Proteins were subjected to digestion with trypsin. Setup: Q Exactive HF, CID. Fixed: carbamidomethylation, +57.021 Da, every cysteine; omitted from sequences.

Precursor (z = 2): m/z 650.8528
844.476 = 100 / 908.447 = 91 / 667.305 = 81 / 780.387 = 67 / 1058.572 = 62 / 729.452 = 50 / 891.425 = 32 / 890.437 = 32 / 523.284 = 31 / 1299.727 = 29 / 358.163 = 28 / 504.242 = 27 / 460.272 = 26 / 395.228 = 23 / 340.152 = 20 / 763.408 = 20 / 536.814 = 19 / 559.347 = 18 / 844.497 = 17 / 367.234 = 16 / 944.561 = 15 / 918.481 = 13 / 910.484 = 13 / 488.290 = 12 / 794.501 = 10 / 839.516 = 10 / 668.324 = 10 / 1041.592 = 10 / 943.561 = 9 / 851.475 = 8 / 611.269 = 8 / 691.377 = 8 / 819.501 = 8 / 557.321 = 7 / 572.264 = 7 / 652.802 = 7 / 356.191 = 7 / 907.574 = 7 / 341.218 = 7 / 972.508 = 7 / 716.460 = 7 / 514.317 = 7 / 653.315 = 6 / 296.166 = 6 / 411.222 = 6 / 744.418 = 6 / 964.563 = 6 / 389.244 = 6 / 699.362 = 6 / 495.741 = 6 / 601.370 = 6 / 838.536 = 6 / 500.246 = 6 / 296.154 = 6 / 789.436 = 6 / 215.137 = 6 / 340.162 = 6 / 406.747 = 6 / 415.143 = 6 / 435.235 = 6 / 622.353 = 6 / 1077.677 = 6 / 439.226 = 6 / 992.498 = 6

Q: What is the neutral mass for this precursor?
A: 1299.691 Da, where the mass equals 2 times (m/z − 1.00728).

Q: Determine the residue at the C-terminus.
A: Lysine (K)

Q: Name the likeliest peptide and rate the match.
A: ELDVDGIVAEIK
Estimated confidence: 99%

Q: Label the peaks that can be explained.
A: 215.137 -> a2, 340.152 -> b3-H2O, 341.218 -> internal GIVA, 358.163 -> b3, 389.244 -> y3, 439.226 -> b4-H2O, 460.272 -> y4, 559.347 -> y5, 572.264 -> b5, 611.269 -> b6-H2O, 729.452 -> y7, 844.476 -> y8, 943.561 -> y9, 1058.572 -> y10